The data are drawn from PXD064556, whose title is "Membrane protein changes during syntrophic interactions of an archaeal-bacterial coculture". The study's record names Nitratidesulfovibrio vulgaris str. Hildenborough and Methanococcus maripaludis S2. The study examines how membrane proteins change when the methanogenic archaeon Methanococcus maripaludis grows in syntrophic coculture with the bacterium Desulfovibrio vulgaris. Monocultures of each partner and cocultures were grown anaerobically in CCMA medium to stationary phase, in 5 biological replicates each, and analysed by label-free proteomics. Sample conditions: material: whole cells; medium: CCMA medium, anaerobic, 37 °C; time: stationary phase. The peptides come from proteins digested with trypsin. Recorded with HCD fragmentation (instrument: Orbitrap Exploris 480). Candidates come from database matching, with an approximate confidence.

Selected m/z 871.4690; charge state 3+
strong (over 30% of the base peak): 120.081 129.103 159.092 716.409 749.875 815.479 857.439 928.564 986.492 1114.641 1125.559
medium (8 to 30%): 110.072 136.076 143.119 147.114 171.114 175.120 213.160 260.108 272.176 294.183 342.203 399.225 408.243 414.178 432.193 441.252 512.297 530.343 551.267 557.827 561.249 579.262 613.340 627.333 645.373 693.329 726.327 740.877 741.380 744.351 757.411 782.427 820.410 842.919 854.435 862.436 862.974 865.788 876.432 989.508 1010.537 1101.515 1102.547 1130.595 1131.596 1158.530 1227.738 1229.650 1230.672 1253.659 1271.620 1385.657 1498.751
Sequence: IREDETIEN[+0.9840]GLNLWIVADNIRK 0.99
Modifications: deamidation on N9; Formula: C114H186N32O38; Monoisotopic mass: 2611.3606 Da; Mass error: +9.4 ppm; Explained intensity: 61%; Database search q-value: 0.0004; Protein: Aspartate-semialdehyde dehydrogenase (asd, Q726Q8); Residues: 299-320; Order not fixed by the main ion series: I1-T6, N19-R21
Explained peaks: y1 147.114, y4 530.343, y5 645.373, y6 716.409, y7 815.479, y7++ 408.243, y8 928.564, y9 1114.641, y9++ 557.827, y10 1227.738, b6 744.351, b7 857.439, b8 986.492, b9 1101.515, b9++ 551.267, b10 1158.530, b11 1271.620, b12 1385.657, b12++ 693.329, b13 1498.751, b13++ 749.875, b14++ 842.919, y1-H2O 129.103, b13-H2O++ 740.877, precursor-NH3+++ 865.788, int. GL-CO 143.119, int. GL 171.114, int. IV 213.160, int. IVAD 399.225, imm. W 159.092, b13-H2O++ M+1 741.380